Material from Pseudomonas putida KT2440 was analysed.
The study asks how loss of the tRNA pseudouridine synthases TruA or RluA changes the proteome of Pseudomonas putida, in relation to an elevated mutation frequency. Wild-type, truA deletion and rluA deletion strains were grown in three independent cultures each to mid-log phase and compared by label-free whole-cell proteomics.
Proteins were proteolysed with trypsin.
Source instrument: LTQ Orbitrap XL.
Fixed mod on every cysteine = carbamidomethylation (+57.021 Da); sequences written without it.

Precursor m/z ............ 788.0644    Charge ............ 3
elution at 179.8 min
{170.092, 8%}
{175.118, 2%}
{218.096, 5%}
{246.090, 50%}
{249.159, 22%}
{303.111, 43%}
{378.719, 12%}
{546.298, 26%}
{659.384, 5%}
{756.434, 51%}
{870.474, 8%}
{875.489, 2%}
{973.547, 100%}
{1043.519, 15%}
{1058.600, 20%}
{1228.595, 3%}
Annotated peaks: 756.434 = y(7), 546.298 = y(5), 249.159 = a(2), 1043.519 = y(18)^2, 378.719 = y(7)^2, 870.474 = y(8), 659.384 = y(6), 1228.595 = b(10), 175.118 = y(1)
Peptide matches:
- LYGFIDRSEFYTNPISVNAR (prob. 90%)
Chemical formula: C108H160N28O32
Monoisotopic mass: 2361.1753 Da
Precursor error: -1.7 ppm
Bonds covered: 7 of 19
Organism: Pseudomonas putida